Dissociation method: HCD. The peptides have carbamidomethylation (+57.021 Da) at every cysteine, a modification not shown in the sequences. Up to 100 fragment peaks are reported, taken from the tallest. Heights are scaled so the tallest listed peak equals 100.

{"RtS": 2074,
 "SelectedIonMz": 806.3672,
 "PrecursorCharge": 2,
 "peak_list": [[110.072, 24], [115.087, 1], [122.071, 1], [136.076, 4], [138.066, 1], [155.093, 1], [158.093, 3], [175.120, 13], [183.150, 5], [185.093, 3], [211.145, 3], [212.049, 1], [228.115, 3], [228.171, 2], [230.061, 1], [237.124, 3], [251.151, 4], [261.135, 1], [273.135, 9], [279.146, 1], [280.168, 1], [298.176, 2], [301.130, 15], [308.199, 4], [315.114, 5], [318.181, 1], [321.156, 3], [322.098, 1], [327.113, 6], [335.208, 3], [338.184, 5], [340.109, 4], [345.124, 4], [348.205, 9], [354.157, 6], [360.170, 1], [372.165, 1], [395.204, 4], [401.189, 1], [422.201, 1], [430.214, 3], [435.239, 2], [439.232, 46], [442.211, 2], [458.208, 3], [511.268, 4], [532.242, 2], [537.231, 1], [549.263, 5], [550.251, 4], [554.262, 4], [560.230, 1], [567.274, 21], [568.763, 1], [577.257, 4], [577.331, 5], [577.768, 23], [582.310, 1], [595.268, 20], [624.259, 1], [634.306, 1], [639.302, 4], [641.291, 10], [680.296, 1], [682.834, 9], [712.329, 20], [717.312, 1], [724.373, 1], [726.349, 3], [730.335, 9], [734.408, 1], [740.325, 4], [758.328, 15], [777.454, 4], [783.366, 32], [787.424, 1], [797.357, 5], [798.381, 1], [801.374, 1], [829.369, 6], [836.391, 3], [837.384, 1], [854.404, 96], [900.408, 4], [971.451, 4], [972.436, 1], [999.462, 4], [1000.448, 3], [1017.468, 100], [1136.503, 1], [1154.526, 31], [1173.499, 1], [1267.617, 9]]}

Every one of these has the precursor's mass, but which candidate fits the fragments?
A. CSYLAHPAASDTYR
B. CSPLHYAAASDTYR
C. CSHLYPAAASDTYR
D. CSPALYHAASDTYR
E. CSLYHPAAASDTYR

Chosen: B (CSPLHYAAASDTYR).

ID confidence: confident
Interpreted peaks: 110.07 [imm(H)], 136.08 [imm(Y)], 158.09 [y1-NH3], 175.12 [y1], 183.15 [internal PL-CO], 185.09 [internal SP], 211.15 [internal PL], 230.06 [b2-H2O], 251.15 [internal LH], 273.14 [internal HY-CO], 280.17 [internal SPL-H2O], 298.18 [internal SPL], 301.13 [internal HY], 321.16 [y2-NH3], 327.11 [b3-H2O], 338.18 [y2], 345.12 [b3], 348.21 [internal PLH], 372.17 [internal HYA], 422.20 [y3-NH3], 430.21 [a4], 435.24 [internal SPLH], 439.23 [y3], 458.21 [b4], 511.27 [internal PLHY], 537.23 [y4-NH3], 554.26 [y4], 567.27 [a5], 568.76 [y10-H2O(2+)], 577.26 [b5-H2O], 577.77 [y10(2+)], 582.31 [internal PLHYA], 595.27 [b5], 624.26 [y5-NH3], 634.31 [y11(2+)], 641.29 [y5], 682.83 [y12(2+)], 712.33 [y6], 726.35 [y13(2+)], 730.34 [a6], 740.33 [b6-H2O], 758.33 [b6], 783.37 [y7], 797.36 [precursor-H2O(2+)], 801.37 [a7], 829.37 [b7], 836.39 [y8-H2O], 837.38 [y8-NH3], 854.40 [y8], 900.41 [b8], 971.45 [b9], 999.46 [y9-H2O], 1000.45 [y9-NH3], 1017.47 [y9], 1154.53 [y10], 1173.50 [b11], 1267.62 [y11]